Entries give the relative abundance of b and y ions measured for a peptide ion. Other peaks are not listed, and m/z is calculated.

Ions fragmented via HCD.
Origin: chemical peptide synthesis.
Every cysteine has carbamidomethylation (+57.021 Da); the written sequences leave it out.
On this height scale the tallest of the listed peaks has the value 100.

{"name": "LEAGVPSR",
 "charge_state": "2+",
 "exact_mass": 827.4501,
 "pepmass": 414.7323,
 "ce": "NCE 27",
 "peak_list": {"175.119": [2, "y1"], "243.134": [36, "b2"], "314.171": [3, "b3"], "359.204": [28, "y3"], "371.193": [2, "b4"], "458.272": [3, "y4"], "515.294": [22, "y5"], "586.331": [100, "y6"], "715.373": [16, "y7"]}}

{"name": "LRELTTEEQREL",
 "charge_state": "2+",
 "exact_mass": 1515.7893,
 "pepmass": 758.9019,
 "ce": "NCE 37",
 "peak_list": {"270.192": [8, "b2"], "399.235": [7, "b3"], "417.246": [3, "y3"], "512.319": [5, "b4"], "545.304": [28, "y4"], "613.367": [7, "b5"], "628.833": [13, "b10^2"], "674.347": [13, "y5"], "693.355": [10, "b11^2"], "702.360": [100, "y11^2"], "714.414": [7, "b6"], "803.389": [7, "y6"], "843.457": [25, "b7"], "904.437": [15, "y7"], "972.500": [27, "b8"], "1005.485": [25, "y8"], "1100.558": [10, "b9"], "1118.569": [20, "y9"], "1247.611": [27, "y10"]}}

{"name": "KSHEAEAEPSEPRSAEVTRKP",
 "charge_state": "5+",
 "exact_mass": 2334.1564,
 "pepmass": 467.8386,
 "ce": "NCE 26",
 "peak_list": {"116.071": [4, "y1"], "241.622": [4, "b4^2"], "251.161": [2, "y4^2"], "277.140": [6, "b5^2"], "300.695": [8, "y5^2"], "341.661": [10, "b6^2"], "353.193": [4, "b3"], "377.180": [10, "b7^2"], "380.888": [40, "y10^3"], "423.902": [1, "y11^3"], "441.701": [16, "b8^2"], "452.913": [7, "y12^3"], "482.236": [2, "b4"], "485.263": [100, "y13^3"], "490.228": [2, "b9^2"], "501.314": [7, "y4"], "528.278": [2, "y14^3"], "533.744": [2, "b10^2"], "536.253": [3, "b15^3"], "551.957": [1, "y15^3"], "553.273": [3, "b5"], "570.828": [19, "y10^2"], "579.268": [3, "b16^3"], "594.971": [2, "y16^3"], "598.265": [3, "b11^2"], "600.383": [2, "y5"], "635.349": [5, "y11^2"], "678.865": [16, "y12^2"], "682.315": [2, "b6"], "727.392": [32, "y13^2"], "753.353": [4, "b7"], "791.913": [3, "y14^2"], "882.395": [6, "b8"]}}

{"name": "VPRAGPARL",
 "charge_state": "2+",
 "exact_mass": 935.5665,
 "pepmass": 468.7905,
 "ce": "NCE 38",
 "peak_list": {"132.102": [100, "y1"], "197.128": [18, "b2"], "353.230": [13, "b3"], "370.730": [9, "y7^2"], "403.243": [28, "b8^2"], "419.256": [31, "y8^2"], "456.293": [8, "y4"], "481.288": [14, "b5"], "513.314": [23, "y5"], "584.352": [67, "y6"], "649.378": [27, "b7"]}}

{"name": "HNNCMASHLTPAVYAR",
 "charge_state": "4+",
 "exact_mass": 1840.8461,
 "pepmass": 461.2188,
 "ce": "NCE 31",
 "peak_list": {"175.119": [26, "y1"], "205.113": [5, "y3^2"], "246.156": [24, "y2"], "252.109": [8, "b2"], "254.648": [3, "y4^2"], "263.595": [2, "b4^2"], "338.692": [4, "y6^2"], "366.152": [3, "b3"], "409.219": [100, "y3"], "476.679": [35, "b8^2"], "508.288": [42, "y4"], "514.288": [1, "y9^2"], "526.183": [13, "b4"], "533.221": [28, "b9^2"], "579.325": [12, "y5"], "583.745": [61, "b10^2"], "593.322": [2, "y11^2"], "632.271": [9, "b11^2"], "657.223": [2, "b5"], "667.790": [14, "b12^2"], "676.378": [10, "y6"], "717.324": [2, "b13^2"], "728.260": [3, "b6"], "777.425": [5, "y7"], "815.292": [7, "b7"], "890.509": [4, "y8"], "952.351": [4, "b8"], "1065.435": [2, "b9"], "1166.483": [1, "b10"]}}

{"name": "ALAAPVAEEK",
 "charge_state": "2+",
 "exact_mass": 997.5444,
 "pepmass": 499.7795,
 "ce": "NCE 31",
 "peak_list": {"147.113": [2, "y1"], "185.128": [70, "b2"], "256.166": [60, "b3"], "276.155": [7, "y2"], "327.203": [6, "b4"], "336.682": [31, "y6^2"], "372.200": [3, "y7^2"], "405.198": [6, "y3"], "476.235": [21, "y4"], "575.304": [6, "y5"], "672.356": [100, "y6"], "743.393": [30, "y7"], "814.430": [81, "y8"], "927.515": [1, "y9"]}}

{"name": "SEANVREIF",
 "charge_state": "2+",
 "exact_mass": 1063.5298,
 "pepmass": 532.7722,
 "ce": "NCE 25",
 "peak_list": {"166.086": [37, "y1"], "217.082": [61, "b2"], "279.170": [4, "y2"], "288.119": [13, "b3"], "393.691": [15, "b7^2"], "402.162": [5, "b4"], "424.735": [3, "y7^2"], "450.233": [7, "b8^2"], "489.256": [1, "y8^2"], "501.230": [5, "b5"], "564.314": [20, "y4"], "657.331": [4, "b6"], "663.382": [13, "y5"], "777.425": [31, "y6"], "786.374": [33, "b7"], "848.462": [100, "y7"], "899.458": [39, "b8"], "977.505": [2, "y8"]}}